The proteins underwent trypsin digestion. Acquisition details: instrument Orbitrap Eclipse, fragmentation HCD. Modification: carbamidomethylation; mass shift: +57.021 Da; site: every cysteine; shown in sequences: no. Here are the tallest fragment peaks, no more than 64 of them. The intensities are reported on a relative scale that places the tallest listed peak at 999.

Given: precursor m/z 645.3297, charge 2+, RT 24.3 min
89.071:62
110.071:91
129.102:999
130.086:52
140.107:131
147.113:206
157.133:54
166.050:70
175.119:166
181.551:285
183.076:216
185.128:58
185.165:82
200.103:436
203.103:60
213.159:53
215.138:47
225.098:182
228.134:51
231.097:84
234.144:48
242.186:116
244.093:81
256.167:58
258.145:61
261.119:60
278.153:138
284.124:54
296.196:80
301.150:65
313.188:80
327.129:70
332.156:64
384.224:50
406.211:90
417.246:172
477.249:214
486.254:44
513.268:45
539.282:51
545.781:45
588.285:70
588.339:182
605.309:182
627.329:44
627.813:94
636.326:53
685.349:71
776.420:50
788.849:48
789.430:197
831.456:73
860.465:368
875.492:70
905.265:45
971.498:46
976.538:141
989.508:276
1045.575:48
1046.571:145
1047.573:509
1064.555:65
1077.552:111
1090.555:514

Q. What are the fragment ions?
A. {"y1-H2O": 129.102, "y1-NH3": 130.086, "y1": 147.113, "b2-NH3": 183.076, "b2": 200.103, "y2": 278.153, "b3-NH3": 284.124, "b3": 301.150, "AK[Propionyl]Q internal": 384.224, "y3": 406.211, "y4": 477.249, "y8-H2O++": 486.254, "EAK[Propionyl]Q internal": 513.268, "y9++": 545.781, "y5-NH3": 588.285, "y5": 605.309, "parent-H2O++": 636.326, "b6": 685.349, "y6": 789.430, "y7": 860.465, "y8-H2O": 971.498, "y8": 989.508, "y9": 1090.555}

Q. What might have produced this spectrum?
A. AQTEAK[Propionyl]QAQMK
Certainty: good

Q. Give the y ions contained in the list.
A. y1, y2, y3, y4, y5, y6, y7, y8 and y9.

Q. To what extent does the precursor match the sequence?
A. The theoretical value, m/z 645.3295, yields a relative error of +0.2 ppm.

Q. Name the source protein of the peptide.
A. Structural maintenance of chromosomes protein 2 (SMC2, O95347, Homo sapiens), residues 412 to 422.